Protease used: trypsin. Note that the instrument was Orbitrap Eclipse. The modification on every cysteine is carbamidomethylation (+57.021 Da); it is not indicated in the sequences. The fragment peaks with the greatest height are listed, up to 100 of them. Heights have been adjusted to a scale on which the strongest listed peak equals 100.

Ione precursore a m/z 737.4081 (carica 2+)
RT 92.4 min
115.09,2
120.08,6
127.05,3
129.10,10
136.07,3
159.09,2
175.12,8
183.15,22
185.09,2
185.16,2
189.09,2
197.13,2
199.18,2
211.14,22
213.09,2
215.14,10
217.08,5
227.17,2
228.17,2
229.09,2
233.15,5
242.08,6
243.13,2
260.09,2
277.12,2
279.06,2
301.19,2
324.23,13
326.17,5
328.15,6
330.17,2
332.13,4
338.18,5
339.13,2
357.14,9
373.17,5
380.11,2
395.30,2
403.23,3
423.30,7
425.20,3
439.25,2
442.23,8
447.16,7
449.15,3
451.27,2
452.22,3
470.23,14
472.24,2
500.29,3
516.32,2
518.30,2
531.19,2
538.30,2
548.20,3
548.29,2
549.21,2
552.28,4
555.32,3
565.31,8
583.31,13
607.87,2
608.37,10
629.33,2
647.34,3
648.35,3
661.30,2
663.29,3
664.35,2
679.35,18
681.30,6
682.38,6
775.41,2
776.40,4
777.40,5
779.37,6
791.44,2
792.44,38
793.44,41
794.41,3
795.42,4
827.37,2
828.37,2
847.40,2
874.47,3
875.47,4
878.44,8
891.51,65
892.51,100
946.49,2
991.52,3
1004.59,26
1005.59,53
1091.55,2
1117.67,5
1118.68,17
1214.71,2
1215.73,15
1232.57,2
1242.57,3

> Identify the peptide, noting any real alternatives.
GSDPLIVLNNLYR (confidence 99%)

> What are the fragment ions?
[(127.05, "b2-H2O"), (136.07, "Y immonium"), (175.12, "y1"), (242.08, "b3-H2O"), (260.09, "b3"), (324.23, "int. PLI"), (326.17, "int. DPL"), (338.18, "y2"), (339.13, "b4-H2O"), (357.14, "b4"), (423.30, "int. PLIV"), (439.25, "int. DPLI"), (442.23, "a5"), (451.27, "y3"), (452.22, "b5-H2O"), (470.23, "b5"), (548.29, "y4-NH3"), (555.32, "a6"), (565.31, "y4"), (583.31, "b6"), (607.87, "y10^2+"), (679.35, "y5"), (682.38, "b7"), (775.41, "y6-NH3"), (792.44, "y6"), (874.47, "y7-NH3"), (891.51, "y7"), (1004.59, "y8"), (1117.67, "y9")]

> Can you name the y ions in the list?
y1, y2, y3, y4, y5, y6, y7, y8, y9 and y10.

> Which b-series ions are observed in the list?
b3, b4, b5, b6 and b7.

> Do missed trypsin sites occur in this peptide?
The peptide contains none.